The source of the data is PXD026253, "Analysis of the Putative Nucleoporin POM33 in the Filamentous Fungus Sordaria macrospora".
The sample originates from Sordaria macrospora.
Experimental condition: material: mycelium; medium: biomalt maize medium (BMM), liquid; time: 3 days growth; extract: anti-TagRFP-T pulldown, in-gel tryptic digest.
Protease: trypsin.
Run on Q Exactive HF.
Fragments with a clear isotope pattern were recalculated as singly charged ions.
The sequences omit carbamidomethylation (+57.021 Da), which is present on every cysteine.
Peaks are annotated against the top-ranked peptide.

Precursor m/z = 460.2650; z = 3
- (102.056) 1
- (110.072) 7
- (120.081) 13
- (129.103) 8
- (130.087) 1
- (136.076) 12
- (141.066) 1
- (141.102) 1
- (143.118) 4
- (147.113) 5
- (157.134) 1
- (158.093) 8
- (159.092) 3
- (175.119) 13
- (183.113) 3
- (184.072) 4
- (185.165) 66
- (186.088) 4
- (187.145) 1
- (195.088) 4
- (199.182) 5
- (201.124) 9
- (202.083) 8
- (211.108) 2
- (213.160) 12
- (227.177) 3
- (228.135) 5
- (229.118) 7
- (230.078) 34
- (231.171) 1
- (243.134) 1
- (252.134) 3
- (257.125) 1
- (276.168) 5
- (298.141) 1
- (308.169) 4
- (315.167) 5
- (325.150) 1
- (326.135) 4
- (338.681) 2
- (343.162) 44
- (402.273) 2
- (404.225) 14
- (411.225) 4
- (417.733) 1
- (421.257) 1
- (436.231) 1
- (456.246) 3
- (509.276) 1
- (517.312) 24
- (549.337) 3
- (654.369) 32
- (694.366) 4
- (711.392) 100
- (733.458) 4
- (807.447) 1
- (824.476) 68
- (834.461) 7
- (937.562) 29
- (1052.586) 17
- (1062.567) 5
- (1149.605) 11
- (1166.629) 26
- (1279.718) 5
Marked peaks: y1 +R 175.119, y2 +T 276.168, y3 +Q 404.225, y4 +L 517.312, y5 +H 654.369, y6 +G 711.392, y7 +L 824.476, y8 +L 937.562, y9 +D 1052.586, y10 +N 1166.629, y11 +I 1279.718, b2 +VI 213.160, y1-NH3 158.093, y6-NH3 694.366, y7-NH3 807.447, y10-NH3 1149.605, a2 185.165, GH internal 195.088, LL-CO internal 199.182, DL-CO internal 201.124, ND-CO internal 202.083, LL internal 227.177, IN internal 228.135, DL internal 229.118, ND internal 230.078, IND internal 343.162, LLGH internal 421.257, GHLQ internal 436.231, INDL internal 456.246, Imm-H 110.072
Best hit: VINDLLGHLQTR (prob. 99%)
Elemental formula: C60H103N19O18
Calculated mass: 1377.7728 Da
Precursor mass error: +0.2 ppm
Matched intensity: 83%
Order not shown by the fragments: none